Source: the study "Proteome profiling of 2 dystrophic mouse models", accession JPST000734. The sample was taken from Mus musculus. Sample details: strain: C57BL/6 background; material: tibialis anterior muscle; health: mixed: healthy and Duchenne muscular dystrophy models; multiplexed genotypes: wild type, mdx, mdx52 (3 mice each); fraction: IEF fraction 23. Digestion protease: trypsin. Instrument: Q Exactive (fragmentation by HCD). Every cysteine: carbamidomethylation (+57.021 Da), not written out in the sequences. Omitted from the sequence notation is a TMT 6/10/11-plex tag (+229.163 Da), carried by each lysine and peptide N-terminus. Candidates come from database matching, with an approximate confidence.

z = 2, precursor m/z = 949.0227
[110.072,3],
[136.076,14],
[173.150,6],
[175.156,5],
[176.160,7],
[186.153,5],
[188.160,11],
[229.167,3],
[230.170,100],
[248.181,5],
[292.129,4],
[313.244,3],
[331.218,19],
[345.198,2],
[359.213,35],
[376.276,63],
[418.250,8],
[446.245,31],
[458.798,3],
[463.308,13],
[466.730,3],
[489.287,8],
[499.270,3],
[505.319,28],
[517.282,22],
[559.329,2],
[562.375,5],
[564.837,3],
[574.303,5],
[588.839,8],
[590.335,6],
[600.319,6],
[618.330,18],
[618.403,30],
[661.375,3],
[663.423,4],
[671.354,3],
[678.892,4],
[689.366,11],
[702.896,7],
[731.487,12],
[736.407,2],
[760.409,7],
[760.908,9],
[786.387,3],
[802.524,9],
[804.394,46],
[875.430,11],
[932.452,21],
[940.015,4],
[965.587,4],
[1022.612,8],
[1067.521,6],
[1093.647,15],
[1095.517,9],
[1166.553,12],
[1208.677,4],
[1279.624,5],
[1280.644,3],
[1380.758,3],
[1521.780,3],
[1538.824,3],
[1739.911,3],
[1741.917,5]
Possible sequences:
  ESATADAGYAILEK [firm]
PTMs: only the fixed ones | Molecular formula: C78[13C]8H139N17[15N]2O28 | Theoretical neutral mass: 1896.0246 Da | Bond coverage: 13 of 13 | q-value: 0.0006 | Protein's organism: Mus musculus | Precursor neutral mass: 1896.031 Da | Order taken from the database: none
Assigned peaks:
whole tag 230.170
y1 376.276
b6 804.394
b1 359.213
b2 446.245
y3 618.403
y2 505.319
b3 517.282
b8 932.452
a1 331.218
b4 618.330
y8 1093.647
Imm-Y 136.076
b10 1166.553
y4 731.487
b7 875.430
b5 689.366
y5 802.524
y13-H2O++ 760.908
b9 1095.517
a3 489.287
a2 418.250
y7 1022.612
b4-H2O 600.319
a9 1067.521
a4 590.335
y9 1208.677
y6 965.587
int AGY 292.129
precursor-H2O++ 940.015
b5-H2O 671.354
a5 661.375
b3-H2O 499.270
b6-H2O 786.387
y11 1380.758
y13 1538.824